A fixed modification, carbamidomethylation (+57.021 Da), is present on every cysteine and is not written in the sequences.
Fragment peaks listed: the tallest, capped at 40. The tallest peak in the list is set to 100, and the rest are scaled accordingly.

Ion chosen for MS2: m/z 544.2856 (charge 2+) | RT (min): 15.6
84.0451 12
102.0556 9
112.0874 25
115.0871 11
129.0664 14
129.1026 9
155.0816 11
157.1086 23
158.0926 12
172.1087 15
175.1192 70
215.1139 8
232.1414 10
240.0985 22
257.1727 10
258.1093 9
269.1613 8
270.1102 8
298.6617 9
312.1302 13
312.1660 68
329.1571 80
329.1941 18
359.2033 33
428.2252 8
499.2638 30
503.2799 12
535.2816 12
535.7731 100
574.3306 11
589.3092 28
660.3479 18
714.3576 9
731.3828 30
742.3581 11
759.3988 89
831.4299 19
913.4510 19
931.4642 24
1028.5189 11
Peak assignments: {"175.1192": "y1", "232.1414": "y2", "329.1941": "y3", "589.3092": "y5", "660.3479": "y6", "931.4642": "y9", "329.1571": "b3", "428.2252": "b4", "499.2638": "b5", "298.6617": "b6²⁺", "913.4510": "b9", "157.1086": "y1-H2O", "158.0926": "y1-NH3", "215.1139": "y2-NH3", "312.1660": "y3-NH3", "312.1302": "b3-NH3", "742.3581": "b7-NH3", "535.2816": "precursor-H2O²⁺", "535.7731": "precursor-NH3²⁺", "155.0816": "int. PG", "112.0874": "Imm-R-NH3"}
Shortlist:
#1 RGDVAPYPGR (confidence 99%)
Theoretical neutral mass: 1086.5570 Da | Mass error: -0.4 ppm | Share of listed intensity explained: 64% | Bonds covered: 8 of 9 | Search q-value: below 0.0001 | Source protein: Phosphomethylpyrimidine synthase (thiC, A1B684) | Neutral mass: 1086.557 Da | Residues whose order the peaks leave open: G2-D3

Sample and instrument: Organism of origin: Paracoccus denitrificans PD1222. Mid-exponential cells in minimal medium with succinate or glycolate; SDS lysis with heat and sonication, TCEP reduction, iodoacetamide alkylation, SP3 cleanup, trypsin digestion, C18 desalting; LC-MS/MS on Q Exactive. Experimental condition: strain: PD1222; material: cells; time: mid-exponential phase; extract: SDS lysate, tryptic peptides (SP3). The enzyme used for digestion was trypsin. Analysis was carried out on Q Exactive.